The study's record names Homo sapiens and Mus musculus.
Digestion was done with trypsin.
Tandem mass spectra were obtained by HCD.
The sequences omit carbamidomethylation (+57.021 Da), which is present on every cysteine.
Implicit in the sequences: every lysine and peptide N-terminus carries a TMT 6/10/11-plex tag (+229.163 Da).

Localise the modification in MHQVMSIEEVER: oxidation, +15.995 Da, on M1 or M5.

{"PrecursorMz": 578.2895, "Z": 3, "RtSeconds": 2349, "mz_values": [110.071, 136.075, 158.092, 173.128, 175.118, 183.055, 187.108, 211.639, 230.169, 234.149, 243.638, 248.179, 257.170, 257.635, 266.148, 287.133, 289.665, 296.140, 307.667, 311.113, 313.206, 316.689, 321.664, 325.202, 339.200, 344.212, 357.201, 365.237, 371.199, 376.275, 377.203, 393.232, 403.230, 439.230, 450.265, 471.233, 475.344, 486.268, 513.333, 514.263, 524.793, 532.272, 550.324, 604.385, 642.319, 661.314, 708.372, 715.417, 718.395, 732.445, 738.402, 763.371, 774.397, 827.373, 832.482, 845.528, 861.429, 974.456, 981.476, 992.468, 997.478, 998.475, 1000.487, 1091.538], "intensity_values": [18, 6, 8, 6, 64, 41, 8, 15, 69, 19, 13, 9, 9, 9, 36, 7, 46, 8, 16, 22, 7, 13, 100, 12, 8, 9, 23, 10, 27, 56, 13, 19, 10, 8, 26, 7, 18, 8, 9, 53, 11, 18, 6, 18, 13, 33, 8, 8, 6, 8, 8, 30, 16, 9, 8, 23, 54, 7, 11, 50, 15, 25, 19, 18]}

Site assignment: M1 (M(ox)HQVMSIEEVER). Evidence: b3^2+ at 321.664, b4^2+ at 371.199 and y8 at 992.468. Fits M1. Does not fit M5.

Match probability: 0.99
Peaks accounted for: y1 175.118; y3 403.230; y4 532.272; y5 661.314; y6 774.397; y7 861.429; y8 992.468; y9 1091.538; b1 377.203; b2 514.263; b2^2+ 257.635; b3 642.319; b3^2+ 321.664; b4^2+ 371.199; y1-NH3 158.092; y2-NH3 287.133; y8-H2O 974.456; b2-CH4SO 450.265; b6-H2O^2+ 471.233; a2 486.268; Imm-H 110.071; intact tag 230.169